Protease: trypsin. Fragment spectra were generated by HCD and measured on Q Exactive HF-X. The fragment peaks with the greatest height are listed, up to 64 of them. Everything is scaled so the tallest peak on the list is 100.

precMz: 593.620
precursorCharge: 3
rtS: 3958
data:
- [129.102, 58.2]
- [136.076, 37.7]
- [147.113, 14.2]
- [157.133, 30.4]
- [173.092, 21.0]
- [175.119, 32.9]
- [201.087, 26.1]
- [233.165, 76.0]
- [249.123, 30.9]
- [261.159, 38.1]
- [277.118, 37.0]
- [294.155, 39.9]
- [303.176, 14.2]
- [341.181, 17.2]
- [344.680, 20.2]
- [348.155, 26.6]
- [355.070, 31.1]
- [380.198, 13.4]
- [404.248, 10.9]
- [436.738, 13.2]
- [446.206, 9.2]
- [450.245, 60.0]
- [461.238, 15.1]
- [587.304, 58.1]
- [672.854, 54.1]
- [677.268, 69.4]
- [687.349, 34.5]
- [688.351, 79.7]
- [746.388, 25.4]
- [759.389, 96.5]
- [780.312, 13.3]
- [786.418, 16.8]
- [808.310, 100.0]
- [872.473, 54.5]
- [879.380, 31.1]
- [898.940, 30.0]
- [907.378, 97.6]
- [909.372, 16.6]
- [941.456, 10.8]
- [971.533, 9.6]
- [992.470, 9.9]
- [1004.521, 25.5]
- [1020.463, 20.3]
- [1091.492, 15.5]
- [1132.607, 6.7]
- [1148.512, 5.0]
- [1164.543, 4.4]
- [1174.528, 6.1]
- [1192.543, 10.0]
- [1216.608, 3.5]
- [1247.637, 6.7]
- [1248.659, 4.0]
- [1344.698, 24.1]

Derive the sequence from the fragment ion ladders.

The precursor, m/z 593.620 with charge state 3+, has neutral mass 1777.838 Da.

y series (read from the C-terminus; start 19.018, water plus a proton):
y1 175.119: +156.101 = R
y2 303.176: +128.057 = Q
y3 450.245: +147.069 = F
y4 587.304: +137.059 = H
y5 688.351: +101.047 = T
y6 759.389: +71.038 = A
y7 872.473: +113.084 = L/I
y8 971.533: +99.060 = V
The gap from the last y ion to the whole peptide (MH+) is 807.31, which corresponds to an open gap

The b-ion series, read from the N-terminus, with a start of 1.007 (one proton):
b? 677.268: +676.261 = an open gap
b? 808.310: +131.042 = M
b? 907.378: +99.068 = V
b? 1020.463: +113.085 = L/I
b? 1091.492: +71.029 = A
b? 1192.543: +101.051 = T

Together the steps give <676.261>MVLATHFQR, with each open stretch written as its mass. L stands for leucine or isoleucine, which have the same mass.

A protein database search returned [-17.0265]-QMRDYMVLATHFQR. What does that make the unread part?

[-17.0265]-QMRDY weighs 676.264, for the gap of 676.261.
Calculated mass 1777.839 Da; observed 1777.838 Da.

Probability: 0.99
Identified fragments:
175.119 y1
303.176 y2
450.245 y3
587.304 y4
294.155 y4(2+)
688.351 y5
344.680 y5(2+)
759.389 y6
380.198 y6(2+)
872.473 y7
436.738 y7(2+)
971.533 y8
677.268 b5
808.310 b6
907.378 b7
1020.463 b8
1091.492 b9
1192.543 b10
1247.637 y10-H2O
1174.528 b10-H2O
780.312 a6
879.380 a7
992.470 a8
173.092 internal AT
136.076 imm. Y